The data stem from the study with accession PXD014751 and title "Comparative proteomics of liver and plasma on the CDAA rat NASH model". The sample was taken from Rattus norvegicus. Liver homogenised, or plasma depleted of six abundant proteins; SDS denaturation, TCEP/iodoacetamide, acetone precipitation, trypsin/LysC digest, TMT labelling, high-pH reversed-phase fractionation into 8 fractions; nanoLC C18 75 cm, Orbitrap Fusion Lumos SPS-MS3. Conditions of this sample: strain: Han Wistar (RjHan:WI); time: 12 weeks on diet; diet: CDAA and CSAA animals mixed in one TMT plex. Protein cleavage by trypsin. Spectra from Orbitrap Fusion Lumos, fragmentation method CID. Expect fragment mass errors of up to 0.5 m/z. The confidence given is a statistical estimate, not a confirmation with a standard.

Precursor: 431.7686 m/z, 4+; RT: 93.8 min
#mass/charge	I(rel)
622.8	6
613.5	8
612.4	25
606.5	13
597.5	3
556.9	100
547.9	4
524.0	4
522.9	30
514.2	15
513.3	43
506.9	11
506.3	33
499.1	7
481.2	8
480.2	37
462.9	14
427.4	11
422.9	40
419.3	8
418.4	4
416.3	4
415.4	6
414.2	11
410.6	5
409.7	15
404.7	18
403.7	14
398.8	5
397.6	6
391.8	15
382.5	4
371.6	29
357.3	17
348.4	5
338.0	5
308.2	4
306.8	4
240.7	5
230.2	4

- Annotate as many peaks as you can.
  556.9: y8++, 513.3: b3, 480.2: y4, 506.3: y7++, 371.6: y8+++, 612.4: b4, 404.7: y9+++, 357.3: b5++, 514.2: b3 isotope, 391.8: b6-H2O++, 462.9: y6++, 606.5: y9++, 414.2: b2, 427.4: precursor-H2O++++, 613.5: b4 isotope, 481.2: y4 isotope

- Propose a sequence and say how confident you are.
  [TMT6plex]-LAVVTSSK[TMT6plex]PHAR - 0.99

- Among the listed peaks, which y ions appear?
  y4, y6, y7, y8 and y9.